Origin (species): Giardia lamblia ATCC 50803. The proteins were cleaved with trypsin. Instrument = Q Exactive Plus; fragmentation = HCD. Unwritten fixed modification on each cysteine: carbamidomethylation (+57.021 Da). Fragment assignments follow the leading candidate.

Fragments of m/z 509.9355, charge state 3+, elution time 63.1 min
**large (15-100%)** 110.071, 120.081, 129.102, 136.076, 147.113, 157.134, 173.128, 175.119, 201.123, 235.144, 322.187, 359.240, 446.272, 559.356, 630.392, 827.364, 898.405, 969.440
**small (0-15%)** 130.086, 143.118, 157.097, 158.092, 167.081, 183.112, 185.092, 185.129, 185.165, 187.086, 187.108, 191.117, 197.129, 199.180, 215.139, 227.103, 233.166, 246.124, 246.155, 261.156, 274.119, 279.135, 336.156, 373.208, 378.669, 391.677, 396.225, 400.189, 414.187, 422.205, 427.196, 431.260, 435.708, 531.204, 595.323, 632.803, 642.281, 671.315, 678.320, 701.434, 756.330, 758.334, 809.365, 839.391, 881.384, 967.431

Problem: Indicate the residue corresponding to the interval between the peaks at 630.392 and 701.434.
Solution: Gap of 71.042 observed, consistent with residue mass 71.037 for alanine (A).

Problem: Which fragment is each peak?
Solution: immonium H = 110.07, immonium F = 120.08, int. AI-CO = 157.13, y1-NH3 = 158.09, int. IS-CO = 173.13, y1 = 175.12, int. IS-H2O = 183.11, int. AI = 185.13, int. IS = 201.12, y2 = 246.16, y3 = 359.24, b6^2 = 378.67, b7^2 = 414.19, y4 = 446.27, y5 = 559.36, y6 = 630.39, y7 = 701.43, b6 = 756.33, b7-H2O = 809.37, b7 = 827.36, b8-NH3 = 881.38, b8 = 898.41, b9 = 969.44

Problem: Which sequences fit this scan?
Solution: FEDHLNAAAISLAR
Estimated probability: 0.99

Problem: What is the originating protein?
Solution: Chaperone protein DnaJ (GL50803_0015148, A8BUQ4, Giardia intestinalis), residues 130 to 143.